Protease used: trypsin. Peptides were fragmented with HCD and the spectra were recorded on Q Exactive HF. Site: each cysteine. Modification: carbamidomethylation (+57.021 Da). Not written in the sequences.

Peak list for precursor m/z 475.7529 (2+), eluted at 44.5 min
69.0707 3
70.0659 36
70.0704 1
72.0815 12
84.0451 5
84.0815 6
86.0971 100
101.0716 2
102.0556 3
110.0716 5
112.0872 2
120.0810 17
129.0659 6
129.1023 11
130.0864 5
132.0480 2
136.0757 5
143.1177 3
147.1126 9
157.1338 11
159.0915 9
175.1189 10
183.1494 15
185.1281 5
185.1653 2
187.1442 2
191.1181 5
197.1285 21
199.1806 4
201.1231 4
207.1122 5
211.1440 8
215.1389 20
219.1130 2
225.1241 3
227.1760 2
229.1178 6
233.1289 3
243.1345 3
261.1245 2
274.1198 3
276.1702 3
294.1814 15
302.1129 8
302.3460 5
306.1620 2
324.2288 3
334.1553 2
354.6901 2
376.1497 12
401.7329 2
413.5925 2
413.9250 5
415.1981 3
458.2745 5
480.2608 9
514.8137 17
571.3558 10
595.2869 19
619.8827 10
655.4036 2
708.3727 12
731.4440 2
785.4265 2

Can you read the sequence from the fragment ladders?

Precursor: m/z 475.7529; charge: 2+; neutral mass: 949.491 Da.

y ladder as read from the C-terminus, with water plus a proton (19.018) as the base:
y1 147.1126: +128.0948 = K
y2 294.1814: +147.0688 = F
y3 480.2608: +186.0794 = W
y4 595.2869: +115.0261 = D
y5 708.3727: +113.0858 = L/I
How far from the last y ion to MH+? 242.13 = possibly E + L/I, or K + N

Result: [242.13]LDWFK, incomplete where a mass is shown. I and L are not distinguished.

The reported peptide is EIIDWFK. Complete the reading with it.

242.13 Da is EI, whose residues add up to 242.127.
The peptide's calculated mass is 949.491 Da.

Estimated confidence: 99%
Assignments:
147.11 → y1
294.18 → y2
480.26 → y3
595.29 → y4
708.37 → y5
354.69 → y5(2+)
243.13 → b2
129.10 → y1-H2O
130.09 → y1-NH3
276.17 → y2-H2O
225.12 → b2-H2O
102.06 → a1
215.14 → a2
199.18 → int. II-CO
201.12 → int. ID-CO
227.18 → int. II
229.12 → int. ID
274.12 → int. DW-CO
302.11 → int. DW
306.16 → int. WF-CO
334.16 → int. WF
415.20 → int. IDW
84.05 → E-H2O immonium
84.08 → K-NH3 immonium
86.10 → L/I immonium
120.08 → F immonium
159.09 → W immonium